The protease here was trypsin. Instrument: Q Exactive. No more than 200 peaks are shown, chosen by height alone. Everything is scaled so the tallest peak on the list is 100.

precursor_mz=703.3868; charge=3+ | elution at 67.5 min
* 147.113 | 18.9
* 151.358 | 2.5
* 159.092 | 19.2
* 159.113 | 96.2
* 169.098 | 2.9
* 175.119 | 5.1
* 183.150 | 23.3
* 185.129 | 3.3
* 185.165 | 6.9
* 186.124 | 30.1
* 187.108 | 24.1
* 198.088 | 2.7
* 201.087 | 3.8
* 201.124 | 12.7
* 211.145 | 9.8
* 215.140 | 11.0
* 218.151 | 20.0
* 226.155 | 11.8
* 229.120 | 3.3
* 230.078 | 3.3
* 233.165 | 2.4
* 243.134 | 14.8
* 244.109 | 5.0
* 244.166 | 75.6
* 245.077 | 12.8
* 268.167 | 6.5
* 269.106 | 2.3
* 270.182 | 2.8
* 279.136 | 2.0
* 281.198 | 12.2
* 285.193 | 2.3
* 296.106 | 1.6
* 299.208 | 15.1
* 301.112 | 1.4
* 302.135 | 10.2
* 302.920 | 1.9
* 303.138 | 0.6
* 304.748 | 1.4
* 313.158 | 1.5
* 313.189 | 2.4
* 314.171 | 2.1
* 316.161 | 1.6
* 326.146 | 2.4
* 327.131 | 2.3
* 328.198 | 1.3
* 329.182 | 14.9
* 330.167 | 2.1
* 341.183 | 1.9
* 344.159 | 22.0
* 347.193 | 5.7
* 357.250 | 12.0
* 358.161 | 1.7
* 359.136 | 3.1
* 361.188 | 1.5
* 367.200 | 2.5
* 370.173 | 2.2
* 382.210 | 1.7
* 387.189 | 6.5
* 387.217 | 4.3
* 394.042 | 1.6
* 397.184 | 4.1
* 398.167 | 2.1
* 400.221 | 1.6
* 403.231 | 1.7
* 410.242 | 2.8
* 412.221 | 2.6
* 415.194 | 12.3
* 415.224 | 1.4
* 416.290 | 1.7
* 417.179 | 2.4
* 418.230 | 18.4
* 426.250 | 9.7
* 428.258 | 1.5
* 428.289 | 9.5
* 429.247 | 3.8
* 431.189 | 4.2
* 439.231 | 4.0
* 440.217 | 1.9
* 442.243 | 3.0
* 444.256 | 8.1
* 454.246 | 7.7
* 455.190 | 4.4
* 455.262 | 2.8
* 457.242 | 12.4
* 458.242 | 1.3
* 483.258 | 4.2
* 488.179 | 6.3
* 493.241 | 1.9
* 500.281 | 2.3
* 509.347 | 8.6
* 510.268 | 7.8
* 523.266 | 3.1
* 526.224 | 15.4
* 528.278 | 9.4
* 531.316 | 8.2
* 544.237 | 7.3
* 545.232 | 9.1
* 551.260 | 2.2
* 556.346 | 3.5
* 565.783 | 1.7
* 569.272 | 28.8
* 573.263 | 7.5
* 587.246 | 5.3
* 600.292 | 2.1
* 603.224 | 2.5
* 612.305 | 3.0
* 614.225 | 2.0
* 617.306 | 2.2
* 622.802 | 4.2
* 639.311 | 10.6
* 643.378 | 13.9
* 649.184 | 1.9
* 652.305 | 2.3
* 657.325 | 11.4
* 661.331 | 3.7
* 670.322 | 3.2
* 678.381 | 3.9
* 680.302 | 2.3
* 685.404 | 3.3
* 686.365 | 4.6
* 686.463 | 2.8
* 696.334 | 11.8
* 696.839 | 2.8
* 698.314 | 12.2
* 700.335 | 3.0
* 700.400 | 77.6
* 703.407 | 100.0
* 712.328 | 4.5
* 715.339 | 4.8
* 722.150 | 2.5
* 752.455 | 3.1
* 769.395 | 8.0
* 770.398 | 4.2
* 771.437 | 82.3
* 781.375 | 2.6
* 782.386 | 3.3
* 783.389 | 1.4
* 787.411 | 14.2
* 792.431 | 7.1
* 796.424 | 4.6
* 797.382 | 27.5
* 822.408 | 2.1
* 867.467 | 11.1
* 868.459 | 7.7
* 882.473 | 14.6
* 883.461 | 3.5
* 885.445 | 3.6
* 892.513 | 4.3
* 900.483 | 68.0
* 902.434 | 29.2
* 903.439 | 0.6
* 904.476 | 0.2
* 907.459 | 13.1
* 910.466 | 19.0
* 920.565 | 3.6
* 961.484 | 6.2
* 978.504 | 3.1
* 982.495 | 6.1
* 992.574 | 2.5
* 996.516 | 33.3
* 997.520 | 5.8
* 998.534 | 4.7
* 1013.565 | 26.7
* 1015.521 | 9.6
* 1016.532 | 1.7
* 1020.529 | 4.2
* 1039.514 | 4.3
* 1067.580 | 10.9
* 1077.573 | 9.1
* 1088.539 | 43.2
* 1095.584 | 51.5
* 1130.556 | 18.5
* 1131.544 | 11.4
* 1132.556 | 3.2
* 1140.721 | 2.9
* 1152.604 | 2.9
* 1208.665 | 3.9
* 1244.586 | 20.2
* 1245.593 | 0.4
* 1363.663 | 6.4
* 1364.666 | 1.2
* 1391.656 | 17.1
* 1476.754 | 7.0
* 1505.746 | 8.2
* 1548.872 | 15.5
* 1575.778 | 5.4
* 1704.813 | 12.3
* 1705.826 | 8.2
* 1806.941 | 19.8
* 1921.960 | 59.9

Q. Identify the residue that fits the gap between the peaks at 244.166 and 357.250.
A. A residue mass of 113.084, that of leucine or isoleucine (L/I), matches the observed gap of 113.084.

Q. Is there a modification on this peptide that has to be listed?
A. No, there is none to report.

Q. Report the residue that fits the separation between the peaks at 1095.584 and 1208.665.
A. The gap comes to 113.081. The residue that fits is leucine or isoleucine (L/I), residue mass 113.084.

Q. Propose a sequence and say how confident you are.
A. GKIPIGWDEVLEAGSQALPK, probability 99%

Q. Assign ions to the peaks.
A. 147.113 is y1+ | 244.166 is y2+ | 357.250 is y3+ | 428.289 is y4+ | 556.346 is y5+ | 643.378 is y6+ | 700.400 is y7+ | 771.437 is y8+ | 900.483 is y9+ | 1013.565 is y10+ | 186.124 is b2+ | 299.208 is b3+ | 509.347 is b5+ | 867.467 is b8+ | 996.516 is b9+ | 1095.584 is b10+ | 1208.665 is b11+ | 226.155 is y2-H2O+ | 313.189 is y6-H2O++ | 882.473 is y9-H2O+ | 883.461 is y9-NH3+ | 169.098 is b2-NH3+ | 281.198 is b3-H2O+ | 978.504 is b9-H2O+ | 1077.573 is b10-H2O+ | 268.167 is internal PIG | 314.171 is internal LEA | 344.159 is internal AGSQ | 359.136 is internal GWD | 400.221 is internal SQAL | 410.242 is internal QALP | 454.246 is internal PIGW | 488.179 is internal GWDE | 569.272 is internal PIGWD | 698.314 is internal PIGWDE | 159.092 is imm. W | 997.520 is b9+ isotope
Likely co-fragmented peptide: SVDAVRPFTDIDNFIAEAK, 3+, precursor 703.36. Ions: 187.108 is b2+ | 218.151 is y2+ | 302.135 is b3+ | 347.193 is y3+ | 418.230 is y4+ | 531.316 is y5+ | 678.381 is y6+ | 792.431 is y7+ | 907.459 is y8+ | 1088.539 is b10+ | 1806.941 is y16+ | 1921.960 is y17+